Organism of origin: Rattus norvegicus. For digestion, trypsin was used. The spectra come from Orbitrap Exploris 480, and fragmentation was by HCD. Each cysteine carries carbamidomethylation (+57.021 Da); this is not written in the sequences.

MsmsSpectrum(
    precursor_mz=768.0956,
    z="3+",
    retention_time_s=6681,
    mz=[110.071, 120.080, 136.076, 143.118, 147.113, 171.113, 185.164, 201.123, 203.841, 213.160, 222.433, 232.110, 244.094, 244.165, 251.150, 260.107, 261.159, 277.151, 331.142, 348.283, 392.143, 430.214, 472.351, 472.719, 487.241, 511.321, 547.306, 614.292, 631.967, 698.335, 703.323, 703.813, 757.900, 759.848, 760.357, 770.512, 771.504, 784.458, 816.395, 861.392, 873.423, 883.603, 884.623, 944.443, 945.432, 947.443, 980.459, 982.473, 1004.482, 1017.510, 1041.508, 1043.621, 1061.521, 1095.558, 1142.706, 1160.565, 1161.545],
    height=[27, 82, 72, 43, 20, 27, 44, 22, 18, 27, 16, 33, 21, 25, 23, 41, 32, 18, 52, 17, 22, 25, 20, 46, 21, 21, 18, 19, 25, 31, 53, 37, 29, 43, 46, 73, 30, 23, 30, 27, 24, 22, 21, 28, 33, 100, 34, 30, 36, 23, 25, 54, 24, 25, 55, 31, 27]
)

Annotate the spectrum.
y1 +K	147.11
y4 +VLL	472.35
y7 +GQI	770.51
y8 +I	883.60
y9 +C	1043.62
y10 +V	1142.71
b2 +CV	260.11
b3 +A	331.14
b4 +V	430.21
b5 +G	487.24
b8 +PGG	698.34
b9 +Y	861.39
b11 +TV	1061.52
b12 +V	1160.57
b10-18	944.44
a2	232.11
immonium Y	136.08

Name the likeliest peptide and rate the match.
CVAVGPGGYTVVVCIGQIVLLK
How sure: 99%

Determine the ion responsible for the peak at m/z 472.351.
m/z 472.351 = y4; the last 4 residues (VLLK), charge 1+.

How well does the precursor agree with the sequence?
The theoretical value, m/z 768.0936, yields a relative error of +2.6 ppm.